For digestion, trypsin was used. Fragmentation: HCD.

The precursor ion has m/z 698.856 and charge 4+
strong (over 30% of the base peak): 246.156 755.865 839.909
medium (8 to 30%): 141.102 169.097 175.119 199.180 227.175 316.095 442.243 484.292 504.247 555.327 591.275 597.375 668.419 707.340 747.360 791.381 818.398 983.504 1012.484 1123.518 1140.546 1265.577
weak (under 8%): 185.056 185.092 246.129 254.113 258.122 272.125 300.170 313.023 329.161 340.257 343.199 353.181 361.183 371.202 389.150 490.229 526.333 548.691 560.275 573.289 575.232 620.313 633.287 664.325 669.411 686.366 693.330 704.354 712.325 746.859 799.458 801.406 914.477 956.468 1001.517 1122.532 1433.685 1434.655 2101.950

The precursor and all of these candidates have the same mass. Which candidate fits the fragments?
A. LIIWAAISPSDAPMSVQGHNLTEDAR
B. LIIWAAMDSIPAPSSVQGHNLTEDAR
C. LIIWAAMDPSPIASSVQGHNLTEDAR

B

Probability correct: 0.99
Identified fragments:
- y14++, 755.865
- y2, 246.156
- y16++, 839.909
- y9, 1012.484
- a2, 199.180
- int. PA-CO, 141.102
- int. PA, 169.097
- y7, 818.398
- b2, 227.175
- b6, 668.419
- y5, 591.275
- y10, 1140.546
- y13++, 707.340
- y14-NH3++, 747.360
- y14+++, 504.247
- b9-H2O, 983.504
- y15++, 791.381
- y1, 175.119
- b5, 597.375
- int. IWAA, 442.243
- int. IIWA, 484.292
- y10-NH3, 1123.518
- int. PSS-H2O, 254.113
- y14-H2O++, 746.859
- y6, 704.354
- b9, 1001.517
- b4, 526.333
- y3, 361.183
- b7, 799.458
- y10-H2O, 1122.532
- int. PAPS, 353.181
- y4, 490.229
- b8, 914.477
- int. PSS, 272.125
- int. WAA, 329.161
- y16+++, 560.275
- int. PS, 185.092
- y11++, 620.313
- b3, 340.257
- int. WA, 258.122
- int. AAMD, 389.150
- int. IW, 300.170